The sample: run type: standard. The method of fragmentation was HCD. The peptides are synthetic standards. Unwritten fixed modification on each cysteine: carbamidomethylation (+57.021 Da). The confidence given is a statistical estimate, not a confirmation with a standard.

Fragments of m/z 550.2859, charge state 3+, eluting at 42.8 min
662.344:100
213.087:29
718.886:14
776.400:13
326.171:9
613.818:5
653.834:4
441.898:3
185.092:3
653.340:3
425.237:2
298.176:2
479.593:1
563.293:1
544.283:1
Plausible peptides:
1. PDIPTFEGLSFRNR, high, 90%
Mods: none
Cleavages seen: 6 of 13
Precursor neutral mass: 1647.836 Da
Order taken from the database: F6-E7, G8-R14
Assignments: a2 185.09; b2 213.09; a3 298.18; b3 326.17; y7++ 425.24; y11+++ 441.90; y12+++ 479.59; parent-H2O+++ 544.28; y9++ 563.29; y10++ 613.82; y11-NH3++ 653.83; y11++ 662.34; y12++ 718.89; y13++ 776.40